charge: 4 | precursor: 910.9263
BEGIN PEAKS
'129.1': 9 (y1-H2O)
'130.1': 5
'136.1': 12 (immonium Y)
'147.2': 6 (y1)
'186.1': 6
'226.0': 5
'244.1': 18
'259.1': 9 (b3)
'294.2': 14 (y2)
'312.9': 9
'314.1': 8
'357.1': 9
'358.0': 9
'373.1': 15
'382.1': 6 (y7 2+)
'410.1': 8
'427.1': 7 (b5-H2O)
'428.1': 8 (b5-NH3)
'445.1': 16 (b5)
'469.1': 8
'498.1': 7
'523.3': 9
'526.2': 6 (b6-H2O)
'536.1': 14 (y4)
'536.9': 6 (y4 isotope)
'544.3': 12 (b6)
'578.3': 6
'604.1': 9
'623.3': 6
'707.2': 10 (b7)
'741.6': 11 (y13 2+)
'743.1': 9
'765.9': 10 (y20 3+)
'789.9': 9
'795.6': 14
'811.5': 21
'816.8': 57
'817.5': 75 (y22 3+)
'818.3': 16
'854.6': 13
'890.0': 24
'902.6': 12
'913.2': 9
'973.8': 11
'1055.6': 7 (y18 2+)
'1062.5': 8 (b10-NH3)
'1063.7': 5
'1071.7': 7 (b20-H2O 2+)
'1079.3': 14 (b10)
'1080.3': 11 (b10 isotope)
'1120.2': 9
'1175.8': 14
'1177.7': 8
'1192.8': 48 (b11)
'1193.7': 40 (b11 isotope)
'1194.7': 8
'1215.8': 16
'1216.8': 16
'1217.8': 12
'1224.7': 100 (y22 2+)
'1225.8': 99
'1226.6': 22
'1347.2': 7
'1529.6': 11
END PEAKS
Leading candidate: SGNADVYENEIPGGQYTNLHFQ[Deamidated]AHSM[Oxidation]GLGNKFK - doubtful; or SGNADVYENEIPGGQYTN[Deamidated]LHFQAHSM[Oxidation]GLGNKFK - doubtful; or SGNADVYEN[Deamidated]EIPGGQYTNLHFQAHSM[Oxidation]GLGNKFK - doubtful; or SGNADVYENEIPGGQYTNLHFQAHSM[Oxidation]GLGN[Deamidated]KFK - doubtful
Too few site-determining ions to place the modification firmly.
Observed mass: 3639.676 Da

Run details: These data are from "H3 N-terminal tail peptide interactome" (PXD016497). Sample organism: Xenopus laevis. Experimental condition: material: egg extract; extract: biotinylated H3.3 N-terminal tail peptide pull-down, streptavidin beads. enzyme=trypsin. These are HCD spectra acquired on Orbitrap Fusion. The fragment scans are low resolution (about ±0.5 m/z).